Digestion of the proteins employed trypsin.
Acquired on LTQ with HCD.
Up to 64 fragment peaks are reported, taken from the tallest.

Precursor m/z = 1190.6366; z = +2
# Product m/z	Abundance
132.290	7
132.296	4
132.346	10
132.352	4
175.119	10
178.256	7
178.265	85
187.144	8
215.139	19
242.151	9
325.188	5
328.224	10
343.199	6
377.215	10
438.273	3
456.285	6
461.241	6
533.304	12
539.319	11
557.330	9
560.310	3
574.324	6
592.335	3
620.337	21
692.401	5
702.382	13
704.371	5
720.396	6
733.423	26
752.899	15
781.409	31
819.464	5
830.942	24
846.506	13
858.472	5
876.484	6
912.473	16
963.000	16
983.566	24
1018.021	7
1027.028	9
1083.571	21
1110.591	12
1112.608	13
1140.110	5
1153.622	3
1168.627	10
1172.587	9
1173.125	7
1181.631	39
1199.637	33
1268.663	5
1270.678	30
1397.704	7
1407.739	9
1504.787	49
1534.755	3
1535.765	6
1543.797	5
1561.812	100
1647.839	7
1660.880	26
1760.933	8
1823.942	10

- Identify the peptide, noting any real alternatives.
  TLLQTYVGPHASEHILSGVTTR
Confidence: confident

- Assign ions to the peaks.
  175.119: y1 | 187.144: a2 | 215.139: b2 | 242.151: internal LQ | 325.188: internal LQT-H2O | 328.224: b3 | 343.199: internal LQT | 377.215: y3 | 438.273: b4-H2O | 456.285: b4 | 533.304: y5 | 539.319: b5-H2O | 557.330: b5 | 620.337: y6 | 692.401: a6 | 702.382: b6-H2O | 704.371: y13++ | 720.396: b6 | 733.423: y7 | 752.899: y14++ | 781.409: y15++ | 819.464: b7 | 830.942: y16++ | 846.506: y8 | 858.472: b8-H2O | 876.484: b8 | 912.473: y17++ | 963.000: y18++ | 983.566: y9 | 1018.021: y19-H2O++ | 1027.028: y19++ | 1083.571: y20++ | 1110.591: b10 | 1112.608: y10 | 1140.110: y21++ | 1181.631: b11 | 1199.637: y11 | 1268.663: b12 | 1270.678: y12 | 1397.704: b13 | 1407.739: y13 | 1504.787: y14 | 1534.755: b14 | 1543.797: y15-H2O | 1561.812: y15 | 1647.839: b15 | 1660.880: y16 | 1760.933: b16 | 1823.942: y17

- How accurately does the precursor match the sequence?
  m/z calculated: 1190.6346. Resulting error: +1.7 ppm.